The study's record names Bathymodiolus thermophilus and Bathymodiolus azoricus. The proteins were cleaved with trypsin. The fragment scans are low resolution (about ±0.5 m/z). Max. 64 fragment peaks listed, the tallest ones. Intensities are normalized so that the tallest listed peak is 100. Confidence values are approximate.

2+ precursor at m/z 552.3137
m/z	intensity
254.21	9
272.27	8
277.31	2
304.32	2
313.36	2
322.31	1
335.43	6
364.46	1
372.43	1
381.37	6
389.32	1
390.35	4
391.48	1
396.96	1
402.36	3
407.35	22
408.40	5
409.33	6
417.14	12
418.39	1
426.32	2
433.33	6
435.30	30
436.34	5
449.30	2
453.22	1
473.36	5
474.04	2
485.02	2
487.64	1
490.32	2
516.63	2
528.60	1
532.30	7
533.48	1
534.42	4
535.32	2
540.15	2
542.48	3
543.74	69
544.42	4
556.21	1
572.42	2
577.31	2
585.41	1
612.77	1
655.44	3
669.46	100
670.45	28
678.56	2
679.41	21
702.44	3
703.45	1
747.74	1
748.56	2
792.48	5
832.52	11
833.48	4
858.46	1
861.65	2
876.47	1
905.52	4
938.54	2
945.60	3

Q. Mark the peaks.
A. 402.36 -> y3 +NLR, 572.42 -> y5 +GI, 669.46 -> y6 +P, 335.43 -> y6^2, 832.52 -> y7 +Y, 945.60 -> y8 +L, 473.36 -> y8^2, 272.27 -> b3 +ASL, 435.30 -> b4 +Y, 532.30 -> b5 +P, 702.44 -> b7 +GI, 254.21 -> b3-H2O, 407.35 -> a4, 417.14 -> b4-H2O or y7^2, 543.74 -> precursor-H2O^2, 436.34 -> b4 13C, 533.48 -> b5 13C, 670.45 -> y6 13C, 703.45 -> b7 13C, 833.48 -> y7 13C

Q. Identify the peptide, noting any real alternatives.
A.
* ASLYPGINLR (99%)

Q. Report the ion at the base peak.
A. The signal at m/z 669.46 is annotated y6: the last 6 residues (PGINLR), charge 1+.

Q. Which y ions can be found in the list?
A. y3, y5, y6, y7 and y8.

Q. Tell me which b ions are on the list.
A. b3, b4, b5 and b7.